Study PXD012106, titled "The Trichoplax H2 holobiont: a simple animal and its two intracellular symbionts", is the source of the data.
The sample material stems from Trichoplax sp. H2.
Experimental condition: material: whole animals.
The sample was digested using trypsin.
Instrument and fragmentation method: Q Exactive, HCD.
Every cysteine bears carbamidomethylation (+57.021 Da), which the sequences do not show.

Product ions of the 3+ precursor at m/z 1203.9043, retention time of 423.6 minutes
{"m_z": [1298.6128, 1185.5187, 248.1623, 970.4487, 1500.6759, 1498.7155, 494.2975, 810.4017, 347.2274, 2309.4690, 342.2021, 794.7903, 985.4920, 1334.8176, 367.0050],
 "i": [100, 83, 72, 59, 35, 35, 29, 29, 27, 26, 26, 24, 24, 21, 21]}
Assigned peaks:
ion	m/z
y2 +TK	248.1623
y3 +V	347.2274
y4 +F	494.2975
y7 +DSN	810.4017
y8 +C	970.4487
y10 +SQ	1185.5187
y11 +L	1298.6128
y13 +TV	1498.7155
b3 +IID	342.2021
b13	1500.6759
Proposed sequence: IIDLEDAEDEIEDIQQEITVLSQCDSNFVTK - high
Modifications: only the fixed ones; Matched intensity: 81%; Protein match: non-specific serine/threonine protein kinase (TRIADDRAFT_49722, B3RM30); Neutral mass: 3608.691 Da